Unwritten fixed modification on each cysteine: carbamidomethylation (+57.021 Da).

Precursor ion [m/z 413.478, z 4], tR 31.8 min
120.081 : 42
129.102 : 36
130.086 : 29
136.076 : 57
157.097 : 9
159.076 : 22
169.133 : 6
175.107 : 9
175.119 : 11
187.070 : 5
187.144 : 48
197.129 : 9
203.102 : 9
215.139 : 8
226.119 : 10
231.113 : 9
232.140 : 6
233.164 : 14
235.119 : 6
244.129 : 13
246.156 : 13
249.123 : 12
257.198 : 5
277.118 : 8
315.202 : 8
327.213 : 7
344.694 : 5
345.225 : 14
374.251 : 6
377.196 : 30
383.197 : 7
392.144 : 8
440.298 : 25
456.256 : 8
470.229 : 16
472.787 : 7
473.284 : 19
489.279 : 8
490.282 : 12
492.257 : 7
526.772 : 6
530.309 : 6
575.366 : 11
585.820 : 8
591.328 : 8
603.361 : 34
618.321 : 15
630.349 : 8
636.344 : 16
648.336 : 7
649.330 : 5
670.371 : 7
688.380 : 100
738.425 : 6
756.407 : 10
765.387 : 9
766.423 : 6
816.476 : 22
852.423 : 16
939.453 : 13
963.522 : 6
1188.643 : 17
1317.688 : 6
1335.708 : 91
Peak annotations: 175.12 -> y1, 246.16 -> y2, 377.20 -> y3, 490.28 -> y4, 591.33 -> y5, 688.38 -> y6, 344.69 -> y6^2+, 816.48 -> y7, 472.79 -> y8^2+, 1188.64 -> y10, 1335.71 -> y11, 203.10 -> b2, 963.52 -> b8, 670.37 -> y6-18, 585.82 -> y10-18^2+, 1317.69 -> y11-18, 766.42 -> y13-18^2+, 175.11 -> a2, 187.14 -> int(TI-28), 197.13 -> int(TI-18), 215.14 -> int(TI), 244.13 -> int(DK), 249.12 -> int(FE-28), 257.20 -> int(KK), 277.12 -> int(FE), 392.14 -> int(FED), 120.08 -> imm(F)
Possible sequences:
* TTIFEDKKPTLMAR 99%
PTMs: none
Calculated mass: 1649.8811 Da
Share of listed intensity explained: 51%
Bond coverage: 11 of 13
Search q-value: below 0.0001
Protein's organism: Sordaria macrospora
Precursor neutral mass: 1649.883 Da

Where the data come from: The sample is from Sordaria macrospora. Protein digestion was performed with trypsin.